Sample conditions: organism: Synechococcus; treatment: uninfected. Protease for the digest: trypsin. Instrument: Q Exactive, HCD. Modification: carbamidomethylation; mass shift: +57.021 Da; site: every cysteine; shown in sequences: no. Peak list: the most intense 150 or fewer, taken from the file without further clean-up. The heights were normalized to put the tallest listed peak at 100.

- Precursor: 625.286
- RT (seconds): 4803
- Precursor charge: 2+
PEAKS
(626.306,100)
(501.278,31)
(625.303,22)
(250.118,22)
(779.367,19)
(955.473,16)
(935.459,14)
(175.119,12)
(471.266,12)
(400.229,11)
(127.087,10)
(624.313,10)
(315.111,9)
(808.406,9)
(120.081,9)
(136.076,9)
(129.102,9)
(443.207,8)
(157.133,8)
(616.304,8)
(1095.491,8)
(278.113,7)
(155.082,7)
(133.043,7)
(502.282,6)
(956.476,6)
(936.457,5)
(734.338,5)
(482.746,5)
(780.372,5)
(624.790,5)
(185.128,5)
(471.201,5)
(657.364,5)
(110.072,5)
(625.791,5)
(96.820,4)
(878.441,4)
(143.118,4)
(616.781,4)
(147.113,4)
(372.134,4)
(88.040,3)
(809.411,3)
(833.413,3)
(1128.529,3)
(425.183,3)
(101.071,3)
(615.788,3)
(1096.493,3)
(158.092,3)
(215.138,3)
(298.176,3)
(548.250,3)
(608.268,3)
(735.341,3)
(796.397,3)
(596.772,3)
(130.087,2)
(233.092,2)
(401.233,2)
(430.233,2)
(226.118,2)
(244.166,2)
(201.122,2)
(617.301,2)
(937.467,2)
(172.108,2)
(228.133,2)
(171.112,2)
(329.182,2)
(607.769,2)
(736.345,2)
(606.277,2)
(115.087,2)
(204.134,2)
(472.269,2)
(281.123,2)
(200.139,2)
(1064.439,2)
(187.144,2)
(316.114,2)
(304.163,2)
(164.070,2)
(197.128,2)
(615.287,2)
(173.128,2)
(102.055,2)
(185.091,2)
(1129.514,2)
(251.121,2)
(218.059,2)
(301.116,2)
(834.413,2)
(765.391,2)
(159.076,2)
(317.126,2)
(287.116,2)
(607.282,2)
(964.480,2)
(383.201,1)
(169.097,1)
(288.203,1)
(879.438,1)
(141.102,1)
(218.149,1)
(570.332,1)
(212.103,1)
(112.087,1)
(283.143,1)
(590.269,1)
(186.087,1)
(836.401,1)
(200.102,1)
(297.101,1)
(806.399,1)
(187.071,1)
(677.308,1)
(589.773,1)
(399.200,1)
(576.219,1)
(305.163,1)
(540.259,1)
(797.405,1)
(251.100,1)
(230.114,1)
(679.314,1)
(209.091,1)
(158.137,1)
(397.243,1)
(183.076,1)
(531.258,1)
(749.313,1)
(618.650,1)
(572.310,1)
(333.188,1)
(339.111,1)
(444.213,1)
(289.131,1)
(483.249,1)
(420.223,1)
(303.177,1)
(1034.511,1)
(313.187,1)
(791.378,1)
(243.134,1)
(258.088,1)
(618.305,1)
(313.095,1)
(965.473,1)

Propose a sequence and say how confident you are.
GPCGVYDPASAR, 99%

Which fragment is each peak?
Imm-D at 88.040; Imm-R-NH3 at 112.087; a_2 at 127.087; Imm-C(cam) at 133.043; Imm-Y at 136.076; b_2 at 155.082; y_1-NH3 at 158.092; y_1 at 175.119; ASA-H2O internal at 212.103; ASA internal at 230.114; a_3 at 287.116; b_3-H2O at 297.101; b_3 at 315.111; b_3 13C at 316.114; CGV internal at 317.126; y_3 at 333.188; b_4 at 372.134; a_5 at 443.207; a_5 13C at 444.213; b_5 at 471.201; y_5 at 501.278; y_5 13C at 502.282; y_10++ at 548.250; y_11++ at 596.772; y_6 at 616.304; y_7 at 779.367; y_7 13C at 780.372; y_8 at 878.441; y_8 13C at 879.438; y_9 at 935.459; y_9 13C at 936.457; y_9 13C2 at 937.467; y_10 at 1095.491; y_10 13C at 1096.493

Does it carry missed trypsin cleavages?
There are none.

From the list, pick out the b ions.
b2, b3, b4 and b5.